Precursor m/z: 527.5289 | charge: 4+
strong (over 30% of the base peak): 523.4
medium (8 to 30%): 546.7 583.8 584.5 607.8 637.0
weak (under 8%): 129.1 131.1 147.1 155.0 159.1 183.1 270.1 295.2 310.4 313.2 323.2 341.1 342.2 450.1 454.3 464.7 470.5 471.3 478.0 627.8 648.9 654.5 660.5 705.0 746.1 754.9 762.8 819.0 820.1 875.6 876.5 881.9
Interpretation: QASALIDRPAPFFERSSSK
Est. probability: 90%
Formula: C93H147N27O29
Explained intensity: 78%
Bonds covered: 7 of 18
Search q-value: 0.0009
Protein match: Band 4.1-like protein 1 (Epb41l1, Q9Z2H5)
Residues: 405-423
Order taken from the database: R8-K19
Peak labels:
y1-H2O: 129.1
b2-NH3: 183.1
b3-NH3: 270.1
b4-NH3: 341.1
y12(3+): 470.5
precursor-H2O(4+): 523.4
y14(3+): 546.7
b6: 584.5
y16(3+): 607.8
y17(3+): 637.0
y18(3+): 660.5
y14(2+): 819.0
y15(2+): 875.6

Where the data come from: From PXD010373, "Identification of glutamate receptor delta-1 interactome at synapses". Sample: Mus musculus. Experimental condition: strain: Swiss; material: brain synaptic membrane fraction; time: postnatal day 15; extract: immunoprecipitation, on-bead tryptic digest. The proteins underwent trypsin digestion. Instrument: Orbitrap Fusion Lumos (fragmentation by HCD). Expect fragment mass errors of up to 0.5 m/z.